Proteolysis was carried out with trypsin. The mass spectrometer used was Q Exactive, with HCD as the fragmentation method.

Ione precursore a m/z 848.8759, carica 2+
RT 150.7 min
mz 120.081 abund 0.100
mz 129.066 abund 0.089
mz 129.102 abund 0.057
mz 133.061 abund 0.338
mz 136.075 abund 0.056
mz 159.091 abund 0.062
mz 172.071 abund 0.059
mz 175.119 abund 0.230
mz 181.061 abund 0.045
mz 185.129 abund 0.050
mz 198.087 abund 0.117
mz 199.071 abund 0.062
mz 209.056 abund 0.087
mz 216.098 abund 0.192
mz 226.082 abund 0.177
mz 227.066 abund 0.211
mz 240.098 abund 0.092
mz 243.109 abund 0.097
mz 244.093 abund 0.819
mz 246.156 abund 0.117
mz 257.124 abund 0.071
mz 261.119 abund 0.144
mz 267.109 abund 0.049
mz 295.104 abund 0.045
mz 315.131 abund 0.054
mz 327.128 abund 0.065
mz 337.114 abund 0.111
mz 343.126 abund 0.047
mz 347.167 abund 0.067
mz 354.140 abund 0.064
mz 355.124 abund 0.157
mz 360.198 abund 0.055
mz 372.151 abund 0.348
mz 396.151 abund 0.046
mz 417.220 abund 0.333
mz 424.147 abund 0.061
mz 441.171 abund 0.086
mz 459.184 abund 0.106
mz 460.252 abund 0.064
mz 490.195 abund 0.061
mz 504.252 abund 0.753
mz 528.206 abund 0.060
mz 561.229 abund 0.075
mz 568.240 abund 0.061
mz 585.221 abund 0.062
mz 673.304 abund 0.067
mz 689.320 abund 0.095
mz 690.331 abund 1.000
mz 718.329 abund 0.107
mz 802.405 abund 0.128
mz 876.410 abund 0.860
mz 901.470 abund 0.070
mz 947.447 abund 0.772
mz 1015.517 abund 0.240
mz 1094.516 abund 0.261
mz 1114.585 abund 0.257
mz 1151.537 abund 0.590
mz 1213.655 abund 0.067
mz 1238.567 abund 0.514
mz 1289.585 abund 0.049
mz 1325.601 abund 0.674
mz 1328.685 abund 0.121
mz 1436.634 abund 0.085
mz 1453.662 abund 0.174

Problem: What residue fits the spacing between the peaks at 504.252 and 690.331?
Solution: Measured gap 186.079 versus residue mass 186.079: a match to tryptophan (W).

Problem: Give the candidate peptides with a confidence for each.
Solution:
- DQQSSGFAWWSGNAR: 0.99

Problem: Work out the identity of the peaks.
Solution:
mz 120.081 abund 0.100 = imm F
mz 129.066 abund 0.089 = ?
mz 129.102 abund 0.057 = ?
mz 133.061 abund 0.338 = ?
mz 136.075 abund 0.056 = ?
mz 159.091 abund 0.062 = imm W
mz 172.071 abund 0.059 = GN internal
mz 175.119 abund 0.230 = y1
mz 181.061 abund 0.045 = ?
mz 185.129 abund 0.050 = ?
mz 198.087 abund 0.117 = ?
mz 199.071 abund 0.062 = ?
mz 209.056 abund 0.087 = ?
mz 216.098 abund 0.192 = a2
mz 226.082 abund 0.177 = b2-H2O
mz 227.066 abund 0.211 = b2-NH3
mz 240.098 abund 0.092 = ?
mz 243.109 abund 0.097 = GNA internal
mz 244.093 abund 0.819 = b2
mz 246.156 abund 0.117 = y2
mz 257.124 abund 0.071 = QQ internal
mz 261.119 abund 0.144 = ?
mz 267.109 abund 0.049 = ?
mz 295.104 abund 0.045 = ?
mz 315.131 abund 0.054 = ?
mz 327.128 abund 0.065 = ?
mz 337.114 abund 0.111 = ?
mz 343.126 abund 0.047 = ?
mz 347.167 abund 0.067 = ?
mz 354.140 abund 0.064 = b3-H2O
mz 355.124 abund 0.157 = b3-NH3
mz 360.198 abund 0.055 = y3
mz 372.151 abund 0.348 = b3
mz 396.151 abund 0.046 = ?
mz 417.220 abund 0.333 = y4
mz 424.147 abund 0.061 = ?
mz 441.171 abund 0.086 = b4-H2O
mz 459.184 abund 0.106 = b4
mz 460.252 abund 0.064 = ?
mz 490.195 abund 0.061 = ?
mz 504.252 abund 0.753 = y5
mz 528.206 abund 0.060 = b5-H2O
mz 561.229 abund 0.075 = ?
mz 568.240 abund 0.061 = ?
mz 585.221 abund 0.062 = b6-H2O
mz 673.304 abund 0.067 = y6-NH3
mz 689.320 abund 0.095 = ?
mz 690.331 abund 1.000 = y6
mz 718.329 abund 0.107 = y13-H2O(2+)
mz 802.405 abund 0.128 = ?
mz 876.410 abund 0.860 = y7
mz 901.470 abund 0.070 = ?
mz 947.447 abund 0.772 = y8
mz 1015.517 abund 0.240 = ?
mz 1094.516 abund 0.261 = y9
mz 1114.585 abund 0.257 = ?
mz 1151.537 abund 0.590 = y10
mz 1213.655 abund 0.067 = ?
mz 1238.567 abund 0.514 = y11
mz 1289.585 abund 0.049 = ?
mz 1325.601 abund 0.674 = y12
mz 1328.685 abund 0.121 = ?
mz 1436.634 abund 0.085 = y13-NH3
mz 1453.662 abund 0.174 = y13

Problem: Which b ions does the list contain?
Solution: b2, b3 and b4.

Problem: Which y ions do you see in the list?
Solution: y1, y2, y3, y4, y5, y6, y7, y8, y9, y10, y11, y12 and y13.

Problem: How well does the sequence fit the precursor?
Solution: The error is -1.0 ppm, given a calculated m/z of 848.8768.